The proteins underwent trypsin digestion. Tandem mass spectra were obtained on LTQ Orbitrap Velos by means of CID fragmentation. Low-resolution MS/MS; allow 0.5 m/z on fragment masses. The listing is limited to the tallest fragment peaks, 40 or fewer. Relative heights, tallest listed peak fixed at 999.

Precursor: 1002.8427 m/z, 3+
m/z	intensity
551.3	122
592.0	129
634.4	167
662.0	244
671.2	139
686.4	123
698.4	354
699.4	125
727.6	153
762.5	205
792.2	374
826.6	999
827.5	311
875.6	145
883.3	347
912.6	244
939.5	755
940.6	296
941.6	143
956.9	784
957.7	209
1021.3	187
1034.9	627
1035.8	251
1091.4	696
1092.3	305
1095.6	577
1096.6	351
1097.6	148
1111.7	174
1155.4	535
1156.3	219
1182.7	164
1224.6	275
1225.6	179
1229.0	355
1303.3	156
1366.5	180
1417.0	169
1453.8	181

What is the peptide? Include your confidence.
[iTRAQ8plex]-HEDLLAQATGIESLEGVLQM[Oxidation]M[Oxidation]QTR (prob. 99%)

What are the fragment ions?
y4 = 551.3; b8++ = 592.0; b10++ = 671.2; b3 = 686.4; y5 = 698.4; y5 M+1 = 699.4; b11++ = 727.6; b12++ = 792.2; y6 = 826.6; y6 M+1 = 827.5; b5 = 912.6; y7 = 939.5; y7 M+1 = 940.6; b15++ = 956.9; b17++ = 1034.9; b18++ = 1091.4; y9 = 1095.6; y9 M+1 = 1096.6; b7 = 1111.7; b19++ = 1155.4; b8 = 1182.7; y10 = 1224.6; y10 M+1 = 1225.6; b20++ = 1229.0; b22++ = 1366.5; b23++ = 1417.0; b11 = 1453.8

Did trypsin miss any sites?
There are none.

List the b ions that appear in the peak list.
b3, b5, b7, b8, b10, b11, b12, b15, b17, b18, b19, b20, b22 and b23.